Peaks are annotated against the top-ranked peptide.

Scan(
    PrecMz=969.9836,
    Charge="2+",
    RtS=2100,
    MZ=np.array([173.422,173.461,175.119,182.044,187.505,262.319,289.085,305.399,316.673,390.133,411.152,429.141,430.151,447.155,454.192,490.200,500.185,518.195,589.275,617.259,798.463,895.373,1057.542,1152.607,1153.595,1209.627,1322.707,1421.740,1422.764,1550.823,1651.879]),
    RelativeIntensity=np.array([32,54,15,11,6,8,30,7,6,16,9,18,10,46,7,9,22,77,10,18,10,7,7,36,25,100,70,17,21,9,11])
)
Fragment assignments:
- 175.119: y1+ +R
- 1152.607: y9+
- 1209.627: y10+ +G
- 1322.707: y11+ +L
- 289.085: b2+ +[+42.0106]-DM
- 390.133: b3+ +T
- 447.155: b4+ +G
- 518.195: b5+ +A
- 617.259: b6+ +V
- 429.141: b4-H2O+
- 500.185: b5-H2O+
- 490.200: a5+
Best candidate: [+42.0106]-DMTGAVLGPQEAYYIIR
Estimated confidence: 85%
Monoisotopic mass: 1937.9557 Da
Error: -1.6 ppm
Intensity explained: 63%
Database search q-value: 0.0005
Source protein: L-methionine gamma-lyase (FN1419, Q8RDT4)
Residues: 239-255
Species: Fusobacterium nucleatum

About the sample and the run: This sample is of Fusobacterium nucleatum subsp. nucleatum ATCC 23726 origin. The sample: strain: ATCC 23726. Digestion enzyme: trypsin. Instrument = Orbitrap Fusion; fragmentation = HCD.